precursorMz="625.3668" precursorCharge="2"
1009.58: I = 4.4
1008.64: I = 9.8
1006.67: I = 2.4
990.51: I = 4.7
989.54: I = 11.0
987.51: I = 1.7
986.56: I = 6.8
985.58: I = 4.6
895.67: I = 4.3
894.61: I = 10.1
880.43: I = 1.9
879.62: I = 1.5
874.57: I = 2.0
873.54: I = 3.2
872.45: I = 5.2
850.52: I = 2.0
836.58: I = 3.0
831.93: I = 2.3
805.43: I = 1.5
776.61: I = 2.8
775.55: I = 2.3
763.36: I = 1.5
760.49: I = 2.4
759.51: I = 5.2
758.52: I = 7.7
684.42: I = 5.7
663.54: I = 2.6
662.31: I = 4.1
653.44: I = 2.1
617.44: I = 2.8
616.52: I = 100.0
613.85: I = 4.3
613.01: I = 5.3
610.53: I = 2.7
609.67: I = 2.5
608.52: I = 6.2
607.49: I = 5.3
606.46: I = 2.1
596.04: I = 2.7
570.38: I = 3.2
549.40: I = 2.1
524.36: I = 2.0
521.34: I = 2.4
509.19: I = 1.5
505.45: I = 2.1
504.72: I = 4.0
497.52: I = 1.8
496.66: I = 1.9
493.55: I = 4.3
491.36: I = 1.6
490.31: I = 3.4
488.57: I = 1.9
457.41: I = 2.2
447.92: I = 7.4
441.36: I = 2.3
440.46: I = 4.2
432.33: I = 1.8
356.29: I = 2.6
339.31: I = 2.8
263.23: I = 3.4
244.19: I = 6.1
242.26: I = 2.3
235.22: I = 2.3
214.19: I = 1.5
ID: QINPINLNVPK (almost certain)
PTMs: none; Theoretical neutral mass: 1248.7190 Da; Precursor error: +0.0 ppm; Bond coverage: 6 of 10
Interpreted peaks: y2 at 244.19, y4 at 457.41, y5 at 570.38, y6 at 684.42, y8 at 894.61, y9 at 1008.64, b2 at 242.26, b3 at 356.29, b9 at 1006.67, b3-17 at 339.31, b5-17 at 549.40, b6-18 at 662.31, b7-18 at 775.55, b7-17 at 776.61, b9-17 at 989.54, parent-18^2 at 616.52, y8 iso1 at 895.67, b9-17 iso1 at 990.51, y9 iso1 at 1009.58

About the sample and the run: The study covers Bathymodiolus thermophilus and Bathymodiolus azoricus. Sample conditions: material: gill tissue. enzyme=trypsin. Expect fragment mass errors of up to 0.5 m/z.